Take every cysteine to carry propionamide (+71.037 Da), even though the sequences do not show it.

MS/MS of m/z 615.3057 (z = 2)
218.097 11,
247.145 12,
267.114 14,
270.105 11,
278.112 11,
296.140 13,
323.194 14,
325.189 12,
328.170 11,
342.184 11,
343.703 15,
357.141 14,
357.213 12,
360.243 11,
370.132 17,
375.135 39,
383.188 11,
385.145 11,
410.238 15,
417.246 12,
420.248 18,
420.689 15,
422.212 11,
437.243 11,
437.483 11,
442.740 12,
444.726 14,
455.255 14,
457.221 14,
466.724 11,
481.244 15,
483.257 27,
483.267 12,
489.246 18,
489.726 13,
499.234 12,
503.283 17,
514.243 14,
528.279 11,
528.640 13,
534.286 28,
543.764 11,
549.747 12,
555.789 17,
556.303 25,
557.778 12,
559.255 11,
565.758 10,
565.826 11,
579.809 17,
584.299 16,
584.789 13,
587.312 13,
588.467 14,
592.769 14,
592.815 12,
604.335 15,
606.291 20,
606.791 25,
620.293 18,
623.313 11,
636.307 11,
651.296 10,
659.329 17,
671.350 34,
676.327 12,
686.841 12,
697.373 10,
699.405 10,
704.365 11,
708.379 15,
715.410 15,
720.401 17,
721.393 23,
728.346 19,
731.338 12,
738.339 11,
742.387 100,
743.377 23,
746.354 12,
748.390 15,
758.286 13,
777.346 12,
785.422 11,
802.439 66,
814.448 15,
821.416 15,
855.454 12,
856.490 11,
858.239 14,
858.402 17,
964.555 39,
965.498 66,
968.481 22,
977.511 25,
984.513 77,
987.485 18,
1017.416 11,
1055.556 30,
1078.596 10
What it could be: {"CAEIAHNVSSK": "almost certain, 99%"}
PTMs: only the fixed ones
Monoisotopic mass: 1228.5870 Da
Error: +8.0 ppm
Intensity explained: 24%
Cleavages seen: 7 of 10
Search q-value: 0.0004
Protein match: Large ribosomal subunit protein eL32 (RPL32, P62910)
Residues: 96-106
Protein's organism: Homo sapiens
Peptide ends: one end was not made by the enzyme
Order taken from the database: V8-K11
Fragment ions: 742.387 [y7] | 984.513 [y9] | 375.135 [b3] | 671.350 [y6] | 1055.556 [y10] | 534.286 [y5] | 606.791 [precursor-NH3++] | 606.291 [precursor-H2O++] | 420.248 [y4] | 489.726 [b9-H2O++] | 528.279 [y10++] | 218.097 [a2] | 559.255 [b5]

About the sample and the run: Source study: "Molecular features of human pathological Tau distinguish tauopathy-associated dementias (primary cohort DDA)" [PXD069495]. The specimen is from Homo sapiens. The sample: material: cerebral cortex; clinical group: Alzheimer disease; extract: sarkosyl-insoluble fraction. The digestion used trypsin. The spectra were recorded on timsTOF Pro.